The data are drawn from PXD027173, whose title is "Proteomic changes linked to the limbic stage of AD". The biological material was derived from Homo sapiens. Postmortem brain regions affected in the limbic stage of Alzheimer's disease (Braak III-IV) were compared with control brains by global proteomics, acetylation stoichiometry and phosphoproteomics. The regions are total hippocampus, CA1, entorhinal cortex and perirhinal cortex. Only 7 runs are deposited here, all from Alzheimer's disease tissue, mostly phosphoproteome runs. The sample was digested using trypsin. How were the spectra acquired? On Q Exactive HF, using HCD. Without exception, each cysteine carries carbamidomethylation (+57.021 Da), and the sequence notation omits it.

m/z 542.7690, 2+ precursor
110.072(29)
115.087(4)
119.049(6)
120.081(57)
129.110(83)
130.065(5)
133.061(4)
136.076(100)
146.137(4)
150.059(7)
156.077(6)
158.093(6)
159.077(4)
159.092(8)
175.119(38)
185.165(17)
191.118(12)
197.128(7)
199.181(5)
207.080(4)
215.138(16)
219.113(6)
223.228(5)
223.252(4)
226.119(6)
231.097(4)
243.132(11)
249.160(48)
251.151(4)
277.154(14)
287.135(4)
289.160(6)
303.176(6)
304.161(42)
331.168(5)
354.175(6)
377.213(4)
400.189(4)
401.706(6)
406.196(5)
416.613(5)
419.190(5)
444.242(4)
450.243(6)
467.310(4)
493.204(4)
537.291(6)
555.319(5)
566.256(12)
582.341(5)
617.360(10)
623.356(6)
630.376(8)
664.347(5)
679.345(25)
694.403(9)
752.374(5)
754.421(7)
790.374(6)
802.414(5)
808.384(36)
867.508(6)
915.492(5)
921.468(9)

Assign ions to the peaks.
| m/z | ion |
|---|---|
| 136.076 | imm Y |
| 120.081 | imm F |
| 249.160 | a2+ |
| 304.161 | y2+ |
| 175.119 | y1+ |
| 808.384 | y6+ |
| 679.345 | y5+ |
| 215.138 | internal-LE-CO |
| 277.154 | b2+ |
| 566.256 | y4+ |
| 243.132 | internal-LE |
| 921.468 | y7+ |
| 790.374 | y6-H2O+ |
| 158.093 | y1-NH3+ |
| 406.196 | b3+ |
| 331.168 | y5-H2O++ |
| 419.190 | y3+ |
| 287.135 | y2-NH3+ |

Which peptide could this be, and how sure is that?
YLEIFDER (near certain)

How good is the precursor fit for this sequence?
The theoretical m/z is 542.7691, which gives an error of -0.2 ppm.